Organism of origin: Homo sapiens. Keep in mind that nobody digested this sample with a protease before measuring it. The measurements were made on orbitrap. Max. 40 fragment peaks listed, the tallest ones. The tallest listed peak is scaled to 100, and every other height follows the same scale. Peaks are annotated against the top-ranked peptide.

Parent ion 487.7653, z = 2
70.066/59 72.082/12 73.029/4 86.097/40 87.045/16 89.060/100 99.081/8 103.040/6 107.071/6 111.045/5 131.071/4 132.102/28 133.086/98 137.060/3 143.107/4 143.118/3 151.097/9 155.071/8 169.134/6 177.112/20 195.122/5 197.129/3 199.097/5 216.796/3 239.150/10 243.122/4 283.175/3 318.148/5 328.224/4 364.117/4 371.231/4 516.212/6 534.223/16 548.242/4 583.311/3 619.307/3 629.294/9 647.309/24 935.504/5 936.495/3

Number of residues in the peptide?
The peptide has 9 residues.

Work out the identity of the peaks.
ion	m/z
y1 +I	132.102
y3 +PV	328.224
b3 +AVM[Oxidation]	318.148
b5 +TD	534.223
b6 +L	647.309
b5-H2O	516.212
b6-CH4SO	583.311
b6-H2O	629.294
a2	143.118
internal M[Oxidation]TD	364.117
immonium P	70.066
immonium V	72.082
immonium L/I	86.097

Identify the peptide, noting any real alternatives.
1. AVM[Oxidation]TDLPVI (95%)

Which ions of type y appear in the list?
y1 and y3.

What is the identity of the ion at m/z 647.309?
m/z 647.309 represents b6, namely the first 6 residues (AVMTDL), charge 1+.

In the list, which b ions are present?
b3, b5 and b6.

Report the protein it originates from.
Protein MON2 homolog (MON2, Q7Z3U7), residues 738 to 746.